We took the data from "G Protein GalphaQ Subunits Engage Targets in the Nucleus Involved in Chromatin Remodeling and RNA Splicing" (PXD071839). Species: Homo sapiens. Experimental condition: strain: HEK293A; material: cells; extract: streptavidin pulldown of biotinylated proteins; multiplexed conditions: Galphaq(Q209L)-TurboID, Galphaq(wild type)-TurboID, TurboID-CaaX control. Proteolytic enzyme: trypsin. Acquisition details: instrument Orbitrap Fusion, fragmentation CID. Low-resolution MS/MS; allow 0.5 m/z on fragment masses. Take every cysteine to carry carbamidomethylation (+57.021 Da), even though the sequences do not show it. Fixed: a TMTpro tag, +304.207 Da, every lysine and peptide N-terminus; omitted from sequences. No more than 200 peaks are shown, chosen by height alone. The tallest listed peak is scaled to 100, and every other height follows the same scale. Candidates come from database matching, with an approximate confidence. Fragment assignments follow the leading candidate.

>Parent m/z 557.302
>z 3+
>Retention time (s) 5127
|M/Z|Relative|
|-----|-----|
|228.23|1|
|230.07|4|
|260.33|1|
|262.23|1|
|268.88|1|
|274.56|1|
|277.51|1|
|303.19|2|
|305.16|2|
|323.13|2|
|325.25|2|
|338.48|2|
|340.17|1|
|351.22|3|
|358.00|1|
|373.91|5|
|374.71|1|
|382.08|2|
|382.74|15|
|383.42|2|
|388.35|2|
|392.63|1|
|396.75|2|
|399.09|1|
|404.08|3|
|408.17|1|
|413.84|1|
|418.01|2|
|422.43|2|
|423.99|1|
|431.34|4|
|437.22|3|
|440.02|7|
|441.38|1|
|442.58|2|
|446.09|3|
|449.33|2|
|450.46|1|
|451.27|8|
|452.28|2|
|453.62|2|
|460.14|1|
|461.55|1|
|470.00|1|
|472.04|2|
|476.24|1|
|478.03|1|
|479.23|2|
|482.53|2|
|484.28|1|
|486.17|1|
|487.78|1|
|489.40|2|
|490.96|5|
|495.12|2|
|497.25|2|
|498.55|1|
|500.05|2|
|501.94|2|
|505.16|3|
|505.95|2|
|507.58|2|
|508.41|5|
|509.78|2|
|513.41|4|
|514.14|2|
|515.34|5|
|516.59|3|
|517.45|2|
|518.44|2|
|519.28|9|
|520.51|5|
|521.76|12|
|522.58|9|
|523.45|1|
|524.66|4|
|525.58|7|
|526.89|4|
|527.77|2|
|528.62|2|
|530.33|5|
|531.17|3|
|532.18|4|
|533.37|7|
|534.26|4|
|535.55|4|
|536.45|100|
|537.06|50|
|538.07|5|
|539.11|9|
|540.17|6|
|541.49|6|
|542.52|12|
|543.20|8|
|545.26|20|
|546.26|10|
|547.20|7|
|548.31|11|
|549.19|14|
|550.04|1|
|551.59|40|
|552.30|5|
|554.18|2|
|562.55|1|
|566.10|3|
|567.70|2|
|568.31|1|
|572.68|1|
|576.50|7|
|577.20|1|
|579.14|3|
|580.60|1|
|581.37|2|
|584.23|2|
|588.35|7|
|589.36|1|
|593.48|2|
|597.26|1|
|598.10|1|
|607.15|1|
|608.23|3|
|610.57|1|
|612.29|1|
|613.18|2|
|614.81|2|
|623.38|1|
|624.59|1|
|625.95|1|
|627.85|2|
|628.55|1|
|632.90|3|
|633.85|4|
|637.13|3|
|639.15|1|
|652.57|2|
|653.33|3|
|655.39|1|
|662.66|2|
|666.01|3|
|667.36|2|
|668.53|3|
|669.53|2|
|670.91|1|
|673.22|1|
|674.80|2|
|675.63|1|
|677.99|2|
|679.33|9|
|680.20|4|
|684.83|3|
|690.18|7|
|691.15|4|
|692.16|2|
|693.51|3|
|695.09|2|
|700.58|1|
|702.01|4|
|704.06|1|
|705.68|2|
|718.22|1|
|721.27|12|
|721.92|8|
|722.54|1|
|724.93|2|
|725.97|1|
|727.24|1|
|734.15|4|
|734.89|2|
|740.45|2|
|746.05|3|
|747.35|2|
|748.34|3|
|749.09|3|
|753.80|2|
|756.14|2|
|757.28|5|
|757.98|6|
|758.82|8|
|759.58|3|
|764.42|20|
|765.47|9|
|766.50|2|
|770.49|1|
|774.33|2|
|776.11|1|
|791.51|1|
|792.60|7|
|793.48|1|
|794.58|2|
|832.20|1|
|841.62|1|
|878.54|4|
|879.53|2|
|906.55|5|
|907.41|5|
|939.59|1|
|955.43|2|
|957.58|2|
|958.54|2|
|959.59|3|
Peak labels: parent-H2O³⁺ 551.59 | y6 764.42 | y6²⁺ 382.74 | b3 679.33 | b2 519.28 | y6 iso1 765.47 | b5 906.55 | b3 iso1 680.20 | y7 878.54 | y2 303.19 | y7 iso1 879.53
Candidates, best first:
1. VDCLNPINHQR (probable)
Mods: only the fixed ones | Molecular formula: C64[13C]7H117N21[15N]2O21S | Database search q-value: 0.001 | Observed mass: 1668.884 Da | Order not shown by the fragments: V1-D2, P6-H9, Q10-R11